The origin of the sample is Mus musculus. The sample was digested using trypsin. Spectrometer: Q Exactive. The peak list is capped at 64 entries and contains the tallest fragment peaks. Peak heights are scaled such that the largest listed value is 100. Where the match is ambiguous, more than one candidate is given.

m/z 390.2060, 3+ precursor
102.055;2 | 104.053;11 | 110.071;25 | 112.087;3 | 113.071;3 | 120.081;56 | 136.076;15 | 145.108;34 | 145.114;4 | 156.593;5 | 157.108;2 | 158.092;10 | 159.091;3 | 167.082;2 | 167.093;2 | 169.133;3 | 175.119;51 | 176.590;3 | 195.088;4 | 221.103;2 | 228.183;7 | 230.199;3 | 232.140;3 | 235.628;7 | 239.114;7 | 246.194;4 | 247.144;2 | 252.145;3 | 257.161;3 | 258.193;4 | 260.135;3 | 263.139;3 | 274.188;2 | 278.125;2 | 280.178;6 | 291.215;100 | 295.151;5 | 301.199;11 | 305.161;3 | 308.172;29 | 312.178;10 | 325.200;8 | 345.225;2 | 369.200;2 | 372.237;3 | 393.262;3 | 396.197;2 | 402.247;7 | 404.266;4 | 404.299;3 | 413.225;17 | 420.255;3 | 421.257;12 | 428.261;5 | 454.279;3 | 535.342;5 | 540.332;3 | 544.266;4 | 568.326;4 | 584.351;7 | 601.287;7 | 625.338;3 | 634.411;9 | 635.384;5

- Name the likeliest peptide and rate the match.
  (itraq4)-YIFGMTHR, 0.99

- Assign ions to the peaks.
  104.05 immonium M | 110.07 immonium H | 112.09 immonium R-NH3 | 120.08 immonium F | 136.08 immonium Y | 145.11 tag ion | 156.59 y2++ | 157.11 y1-H2O | 158.09 y1-NH3 | 175.12 y1 | 221.10 int. TH-H2O | 239.11 int. TH | 280.18 a1 | 295.15 y2-NH3 | 308.17 b1 | 312.18 y2 | 393.26 a2 | 396.20 y3-NH3 | 413.23 y3 | 421.26 b2 | 540.33 a3 | 544.27 y4 | 568.33 b3 | 601.29 y5

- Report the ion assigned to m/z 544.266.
  m/z 544.266, ion y4, the last 4 residues (MTHR), charge 1+.